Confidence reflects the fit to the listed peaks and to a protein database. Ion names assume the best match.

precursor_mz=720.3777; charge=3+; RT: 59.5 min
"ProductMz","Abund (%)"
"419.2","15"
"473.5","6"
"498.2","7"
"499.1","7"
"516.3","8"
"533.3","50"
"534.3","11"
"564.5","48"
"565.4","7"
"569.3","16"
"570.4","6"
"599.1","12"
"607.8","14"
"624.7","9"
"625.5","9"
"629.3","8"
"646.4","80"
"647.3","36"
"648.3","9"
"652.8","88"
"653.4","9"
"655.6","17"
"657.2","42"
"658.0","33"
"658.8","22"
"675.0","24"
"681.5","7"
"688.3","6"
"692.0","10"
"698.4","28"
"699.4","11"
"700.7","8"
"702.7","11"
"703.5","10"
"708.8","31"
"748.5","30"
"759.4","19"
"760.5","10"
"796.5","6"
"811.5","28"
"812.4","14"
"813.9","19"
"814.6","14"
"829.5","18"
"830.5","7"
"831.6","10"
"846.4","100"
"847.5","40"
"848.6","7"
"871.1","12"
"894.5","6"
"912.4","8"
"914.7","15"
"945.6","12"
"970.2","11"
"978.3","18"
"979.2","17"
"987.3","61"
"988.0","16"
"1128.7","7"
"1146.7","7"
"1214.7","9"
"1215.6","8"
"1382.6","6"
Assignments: 419.2: y4+ | 473.5: y9++ | 498.2: b5+ | 516.3: y5-NH3+ | 533.3: y5+ | 534.3: y5+ M+1 | 569.3: b6+ | 570.4: b6+ M+1 | 607.8: b12++ | 624.7: y12++ | 629.3: y6-NH3+ | 646.4: y6+ | 647.3: y6+ M+1 | 657.2: b13++ | 675.0: y13++ | 692.0: b14-H2O++ | 698.4: b7+ | 699.4: b7+ M+1 | 700.7: b14++ | 748.5: b15-H2O++ | 759.4: y7+ | 760.5: y7+ M+1 | 811.5: b8+ | 812.4: b8+ M+1 | 813.9: b16++ | 829.5: y8-NH3+ | 830.5: y8-NH3+ M+1 | 831.6: y16++ | 846.4: y8+ | 847.5: y8+ M+1 | 871.1: b17++ | 894.5: b9-H2O+ | 912.4: b9+ | 914.7: b18++ | 945.6: y9+ | 987.3: y19++ | 1128.7: y11-H2O+ | 1146.7: y11+ | 1214.7: b12+ | 1215.6: b12+ M+1 | 1382.6: b14-H2O+
Top hit: VSPVDAELTTSNVSLLNSQGK - 0.99
PTMs: none
Elemental formula: C91H155N25O35
Error: -0.2 ppm
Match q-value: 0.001
Observed mass: 2158.111 Da
Residues whose order the peaks leave open: V1-S2, P3-D5, S11-N12, Q19-K21

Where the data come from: The protease here was trypsin. Instrument: LTQ Orbitrap Velos; fragmentation: CID. Fragment m/z values are accurate only to about 0.5.